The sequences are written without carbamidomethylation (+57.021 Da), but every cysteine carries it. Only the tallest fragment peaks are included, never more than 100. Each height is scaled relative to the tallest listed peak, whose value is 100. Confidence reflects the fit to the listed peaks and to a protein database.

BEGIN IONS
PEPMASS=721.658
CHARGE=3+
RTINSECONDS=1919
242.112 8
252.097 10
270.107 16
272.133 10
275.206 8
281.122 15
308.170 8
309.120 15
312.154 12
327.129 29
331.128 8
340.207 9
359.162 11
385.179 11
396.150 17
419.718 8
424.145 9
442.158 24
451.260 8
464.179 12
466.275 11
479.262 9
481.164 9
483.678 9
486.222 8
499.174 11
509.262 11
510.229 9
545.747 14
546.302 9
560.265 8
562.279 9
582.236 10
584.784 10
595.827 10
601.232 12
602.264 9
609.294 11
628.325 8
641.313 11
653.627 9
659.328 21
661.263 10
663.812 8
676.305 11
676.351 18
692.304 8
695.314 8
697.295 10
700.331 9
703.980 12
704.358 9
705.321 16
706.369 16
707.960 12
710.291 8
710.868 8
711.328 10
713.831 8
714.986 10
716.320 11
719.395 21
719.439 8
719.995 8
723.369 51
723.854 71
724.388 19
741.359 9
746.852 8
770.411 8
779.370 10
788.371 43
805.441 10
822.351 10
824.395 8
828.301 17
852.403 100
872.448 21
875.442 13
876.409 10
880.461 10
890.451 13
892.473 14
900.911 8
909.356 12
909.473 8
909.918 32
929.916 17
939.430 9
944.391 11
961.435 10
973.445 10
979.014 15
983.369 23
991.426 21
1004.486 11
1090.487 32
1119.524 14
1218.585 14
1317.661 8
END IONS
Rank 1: EGTGDGAEEVVDEDDEQLKK
ID confidence: 99%
Also possible: none
Mods: none
Molecular formula: C87H139N23O41
Backbone bonds with an ion: 10 of 19
Measured neutral mass: 2161.952 Da
Order not fixed by the main ion series: E1-G4, G6-A7, D14-L18
Annotated peaks:
  270.107 b3-H2O
  275.206 y2
  327.129 b4-H2O
  442.158 b5-H2O
  486.222 int. DEQL
  499.174 b6-H2O
  560.265 y9++
  659.328 y11++
  723.854 y12++
  779.370 y13-H2O++
  788.371 y13++
  828.301 b9-H2O
  852.403 y15++
  875.442 y7
  900.911 y16-H2O++
  909.918 y16++
  929.916 y17-NH3++
  1004.486 y8
  1119.524 y9
  1218.585 y10
  1317.661 y11

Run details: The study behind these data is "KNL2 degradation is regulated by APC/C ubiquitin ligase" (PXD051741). Taxon: Arabidopsis thaliana. Sample conditions: extract: IgG bead affinity purification, in-gel tryptic digest. Proteins were digested with trypsin. The instrument used was maXis.